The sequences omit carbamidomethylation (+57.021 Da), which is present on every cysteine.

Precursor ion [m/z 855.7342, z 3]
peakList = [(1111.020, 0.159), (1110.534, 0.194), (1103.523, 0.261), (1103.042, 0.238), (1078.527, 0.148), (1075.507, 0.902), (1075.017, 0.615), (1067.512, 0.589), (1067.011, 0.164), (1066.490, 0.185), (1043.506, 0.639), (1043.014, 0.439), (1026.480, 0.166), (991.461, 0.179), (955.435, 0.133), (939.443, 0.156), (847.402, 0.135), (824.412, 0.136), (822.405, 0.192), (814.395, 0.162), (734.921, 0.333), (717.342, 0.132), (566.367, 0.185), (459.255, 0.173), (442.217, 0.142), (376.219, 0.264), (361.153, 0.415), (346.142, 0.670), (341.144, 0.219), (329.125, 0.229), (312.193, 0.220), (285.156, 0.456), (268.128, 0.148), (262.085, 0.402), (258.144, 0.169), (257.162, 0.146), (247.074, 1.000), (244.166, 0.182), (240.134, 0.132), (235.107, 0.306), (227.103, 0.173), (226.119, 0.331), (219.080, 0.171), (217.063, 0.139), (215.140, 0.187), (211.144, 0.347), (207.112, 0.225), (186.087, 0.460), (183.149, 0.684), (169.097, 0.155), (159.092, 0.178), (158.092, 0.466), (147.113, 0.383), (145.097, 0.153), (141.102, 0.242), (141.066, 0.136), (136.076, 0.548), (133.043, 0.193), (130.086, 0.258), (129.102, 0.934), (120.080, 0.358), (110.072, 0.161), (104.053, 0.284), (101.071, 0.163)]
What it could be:
* MN(+0.98)VAPACLPERDWAESTLM(+15.99)TQK	85%
Formula: C108H173N29O37S3
Share of listed intensity explained: 30%
Backbone bonds with an ion: 7 of 21
From protein: Coagulation factor X (F10, P00742)
Taxon: Homo sapiens
Measured neutral mass: 2564.181 Da
Peak identities: 147.113 y1 | 376.219 y3 | 824.412 y7 | 1026.480 y17++ | 247.074 b2 | 346.142 b3 | 955.435 b9 | 129.102 y1-H2O | 130.086 y1-NH3 | 257.162 y2-H2O | 258.144 y2-NH3 | 459.255 y4-CH4SO | 219.080 a2 | 240.134 internal APA | 329.125 internal PAC | 101.071 imm(Q) | 104.053 imm(M) | 133.043 imm(C(cam)) | 159.092 imm(W)

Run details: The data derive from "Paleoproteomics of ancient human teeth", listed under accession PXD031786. The specimen is from Homo sapiens. Proteins briefly migrated on SDS-PAGE, excised as a single band, cysteines alkylated, trypsin digested; label-free shotgun LC-MS/MS on an Orbitrap Exploris 480. Protease used: trypsin. Instrument = Orbitrap Exploris 480.